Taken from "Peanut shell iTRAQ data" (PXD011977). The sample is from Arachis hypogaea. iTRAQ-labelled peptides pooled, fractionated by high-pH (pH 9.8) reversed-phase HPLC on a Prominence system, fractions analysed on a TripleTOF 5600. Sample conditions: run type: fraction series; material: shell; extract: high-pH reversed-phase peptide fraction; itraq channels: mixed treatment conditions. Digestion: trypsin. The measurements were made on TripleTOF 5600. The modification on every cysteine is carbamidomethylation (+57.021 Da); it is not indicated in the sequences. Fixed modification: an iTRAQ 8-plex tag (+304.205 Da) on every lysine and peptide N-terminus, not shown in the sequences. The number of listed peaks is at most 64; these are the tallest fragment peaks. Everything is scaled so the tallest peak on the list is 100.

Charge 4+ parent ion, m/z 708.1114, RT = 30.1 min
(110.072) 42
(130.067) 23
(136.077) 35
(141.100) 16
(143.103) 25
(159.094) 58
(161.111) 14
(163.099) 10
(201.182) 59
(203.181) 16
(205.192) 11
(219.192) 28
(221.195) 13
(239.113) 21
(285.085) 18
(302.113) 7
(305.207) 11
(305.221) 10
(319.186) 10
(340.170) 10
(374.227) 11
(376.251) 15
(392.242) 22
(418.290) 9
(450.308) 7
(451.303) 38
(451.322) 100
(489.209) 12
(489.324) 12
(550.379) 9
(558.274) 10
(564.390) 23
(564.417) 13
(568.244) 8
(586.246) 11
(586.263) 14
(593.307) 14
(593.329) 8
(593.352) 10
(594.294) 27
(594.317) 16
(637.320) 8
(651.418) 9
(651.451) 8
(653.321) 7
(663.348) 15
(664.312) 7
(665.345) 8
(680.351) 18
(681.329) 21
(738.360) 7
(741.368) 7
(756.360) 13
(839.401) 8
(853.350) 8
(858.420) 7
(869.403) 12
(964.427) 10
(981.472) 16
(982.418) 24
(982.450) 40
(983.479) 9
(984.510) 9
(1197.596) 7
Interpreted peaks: 451.322: y1 | 392.242: b1 | 594.294: b3 | 681.329: b4 | 982.450: b6 | 869.403: b13^2 | 983.479: b15^2 | 664.312: b4-NH3 | 964.427: b6-H2O | 489.209: internal-SYTH | 586.263: internal-PSYTH | 110.072: immonium H | 136.077: immonium Y | 159.094: immonium W
Rank 1: SSN[Deamidated]SWDPSYTHIGIDVNSIK - moderate
Observed mass: 2828.416 Da